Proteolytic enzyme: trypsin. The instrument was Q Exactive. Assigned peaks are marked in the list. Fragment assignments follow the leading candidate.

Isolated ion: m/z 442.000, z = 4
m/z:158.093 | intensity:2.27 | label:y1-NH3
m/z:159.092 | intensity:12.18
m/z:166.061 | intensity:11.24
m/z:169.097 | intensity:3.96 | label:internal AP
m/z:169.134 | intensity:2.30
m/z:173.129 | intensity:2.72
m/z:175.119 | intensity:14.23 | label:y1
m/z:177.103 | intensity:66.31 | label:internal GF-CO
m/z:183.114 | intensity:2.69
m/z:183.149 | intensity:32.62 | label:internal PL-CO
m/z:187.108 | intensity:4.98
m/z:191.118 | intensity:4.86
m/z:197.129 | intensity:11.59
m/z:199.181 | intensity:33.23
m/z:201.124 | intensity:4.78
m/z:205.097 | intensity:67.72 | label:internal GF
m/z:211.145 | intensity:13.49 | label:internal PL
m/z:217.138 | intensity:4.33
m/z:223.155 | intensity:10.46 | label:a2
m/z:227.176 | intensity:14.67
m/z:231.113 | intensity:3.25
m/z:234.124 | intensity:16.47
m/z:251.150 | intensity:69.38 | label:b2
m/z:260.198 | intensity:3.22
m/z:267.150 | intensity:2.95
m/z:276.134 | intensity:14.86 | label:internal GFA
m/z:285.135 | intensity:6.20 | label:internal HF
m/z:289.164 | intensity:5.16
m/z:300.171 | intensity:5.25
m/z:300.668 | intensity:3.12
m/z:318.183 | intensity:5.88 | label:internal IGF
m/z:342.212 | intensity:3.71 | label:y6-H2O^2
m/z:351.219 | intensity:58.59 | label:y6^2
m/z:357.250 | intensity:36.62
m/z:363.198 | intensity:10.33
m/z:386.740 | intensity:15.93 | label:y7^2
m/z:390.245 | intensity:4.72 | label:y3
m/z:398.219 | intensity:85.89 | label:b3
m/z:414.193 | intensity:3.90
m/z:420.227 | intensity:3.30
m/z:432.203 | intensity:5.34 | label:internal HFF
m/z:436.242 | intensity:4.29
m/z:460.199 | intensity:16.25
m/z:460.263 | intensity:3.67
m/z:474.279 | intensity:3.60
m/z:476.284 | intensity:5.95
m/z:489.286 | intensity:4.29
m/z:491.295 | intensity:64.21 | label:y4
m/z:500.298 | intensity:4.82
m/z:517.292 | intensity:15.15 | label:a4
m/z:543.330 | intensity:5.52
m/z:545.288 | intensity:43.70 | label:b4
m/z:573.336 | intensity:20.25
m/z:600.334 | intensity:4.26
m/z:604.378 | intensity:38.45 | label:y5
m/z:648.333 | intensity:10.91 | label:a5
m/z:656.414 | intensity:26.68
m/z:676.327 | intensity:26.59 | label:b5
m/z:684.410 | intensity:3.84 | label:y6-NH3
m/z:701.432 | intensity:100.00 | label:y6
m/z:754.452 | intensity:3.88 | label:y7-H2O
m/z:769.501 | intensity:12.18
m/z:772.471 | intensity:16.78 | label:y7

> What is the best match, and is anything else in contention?
  LHFFMIGFAPLTSKR	firm

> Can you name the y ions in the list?
y1, y3, y4, y5, y6 and y7.

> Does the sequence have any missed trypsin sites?
1 (after K14).